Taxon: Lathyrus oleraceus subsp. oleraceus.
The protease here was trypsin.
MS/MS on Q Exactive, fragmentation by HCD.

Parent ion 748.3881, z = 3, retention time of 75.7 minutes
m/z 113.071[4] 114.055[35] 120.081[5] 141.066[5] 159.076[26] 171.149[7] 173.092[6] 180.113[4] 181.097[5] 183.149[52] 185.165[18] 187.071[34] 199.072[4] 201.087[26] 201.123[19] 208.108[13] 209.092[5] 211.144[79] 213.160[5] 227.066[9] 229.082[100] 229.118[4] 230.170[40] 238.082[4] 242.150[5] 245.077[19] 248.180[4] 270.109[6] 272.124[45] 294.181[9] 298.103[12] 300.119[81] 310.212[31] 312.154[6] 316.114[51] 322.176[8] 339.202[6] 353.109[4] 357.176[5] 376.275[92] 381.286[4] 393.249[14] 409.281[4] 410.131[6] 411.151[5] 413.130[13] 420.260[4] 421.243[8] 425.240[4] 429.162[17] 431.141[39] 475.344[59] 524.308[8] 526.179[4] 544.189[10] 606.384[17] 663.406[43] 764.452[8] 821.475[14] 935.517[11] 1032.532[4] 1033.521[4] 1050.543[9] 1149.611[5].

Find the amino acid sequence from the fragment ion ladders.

With m/z 748.3881 and charge 3+, the precursor has a neutral mass of 2242.142 Da.

y series | from C-terminus | start H2O + H+ (19.018):
y1 376.275: +357.257 = K(+229.16)
y2 475.344: +99.069 = V
y3 606.384: +131.040 = M
y4 663.406: +57.022 = G
y5 764.452: +101.046 = T
y6 821.475: +57.023 = G
y7 935.517: +114.042 = N
y8 1050.543: +115.026 = D
y9 1149.611: +99.068 = V
MH+ exceeds the last y ion by 1093.54, corresponding to a gap that this step does not resolve

Reading from the N-terminal end, the b series starts at a proton (1.007):
b1 114.055: +113.048 = A with the terminal +42.01
b2 229.082: +115.027 = D
b3 300.119: +71.037 = A
b4 429.162: +129.043 = E
b5 544.189: +115.027 = D

Joining the ladders at b 544.189 and y 1149.611: 550.36 = a gap that this step does not resolve

Reading, N- to C-terminus: (+42.01)-ADAED[gap 550.36]VDNGTGMVK(+229.16) (unresolved stretches are given as masses).

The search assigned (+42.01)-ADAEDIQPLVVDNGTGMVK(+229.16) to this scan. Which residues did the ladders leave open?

- IQPLV: calculated 550.348, observed 550.36
Total: 2242.135 Da calculated, 2242.142 Da from the precursor.

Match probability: 99%
Ion assignments:
114.055,b1
141.066,internal-GT-H2O
159.076,internal-GT
183.149,internal-PL-CO
185.165,internal-LV-CO
187.071,internal-DA
201.087,a2
201.123,internal-DI-CO
211.144,internal-PL
213.160,internal-LV
227.066,internal-ED-H2O
229.082,b2
229.118,internal-DI
230.170,tag ion
242.150,internal-IQ
245.077,internal-ED
272.124,a3
298.103,internal-DAE-H2O
300.119,b3
310.212,internal-PLV
316.114,internal-DAE
339.202,internal-IQP
357.176,internal-DIQ
376.275,y1
409.281,internal-PLVV
411.151,b4-H2O
429.162,b4
431.141,internal-DAED
475.344,y2
524.308,internal-PLVVD
526.179,b5-H2O
544.189,b5
606.384,y3
663.406,y4
764.452,y5
821.475,y6
935.517,y7
1032.532,y8-H2O
1033.521,y8-NH3
1050.543,y8
1149.611,y9